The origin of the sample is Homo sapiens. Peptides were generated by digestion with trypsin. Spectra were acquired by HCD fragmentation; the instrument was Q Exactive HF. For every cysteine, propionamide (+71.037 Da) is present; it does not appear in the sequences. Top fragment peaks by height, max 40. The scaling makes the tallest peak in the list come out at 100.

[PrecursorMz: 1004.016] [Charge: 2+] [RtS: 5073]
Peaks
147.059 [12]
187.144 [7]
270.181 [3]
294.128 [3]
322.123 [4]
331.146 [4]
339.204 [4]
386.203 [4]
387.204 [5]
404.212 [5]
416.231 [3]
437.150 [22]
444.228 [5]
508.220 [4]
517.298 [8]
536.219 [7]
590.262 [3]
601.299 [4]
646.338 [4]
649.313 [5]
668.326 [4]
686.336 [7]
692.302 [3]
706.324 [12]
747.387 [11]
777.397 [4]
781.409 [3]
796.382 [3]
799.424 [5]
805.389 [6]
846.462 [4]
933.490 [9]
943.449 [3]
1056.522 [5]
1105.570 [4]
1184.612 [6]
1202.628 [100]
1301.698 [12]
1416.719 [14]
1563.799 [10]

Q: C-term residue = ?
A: Lysine, symbol K.

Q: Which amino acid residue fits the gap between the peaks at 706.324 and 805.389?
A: The gap equals 99.065 and corresponds to valine (V), which has a residue mass of 99.068.

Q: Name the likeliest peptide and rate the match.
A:
#1 LGVCFDVPTASVTEIQEK [very strong, 99%]

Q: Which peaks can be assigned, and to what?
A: 1202.628 (y_11); 437.150 (internal CFD); 1416.719 (y_13); 706.324 (b_6); 1301.698 (y_12); 747.387 (y_6); 1563.799 (y_14); 933.490 (y_8); 517.298 (y_4); 536.219 (internal VCFD); 1184.612 (y_11-H2O); 805.389 (b_7); 1056.522 (b_10-H2O); 444.228 (b_4); 404.212 (y_3); 646.338 (y_5); 322.123 (internal CF); 331.146 (internal GVC); 777.397 (a_7); 1105.570 (y_10); 846.462 (y_7); 386.203 (y_3-H2O); 416.231 (a_4); 270.181 (b_3); 294.128 (internal CF-CO)

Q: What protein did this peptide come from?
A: Nucleolar RNA helicase 2 (DDX21, Q9NR30), residues 679 to 696.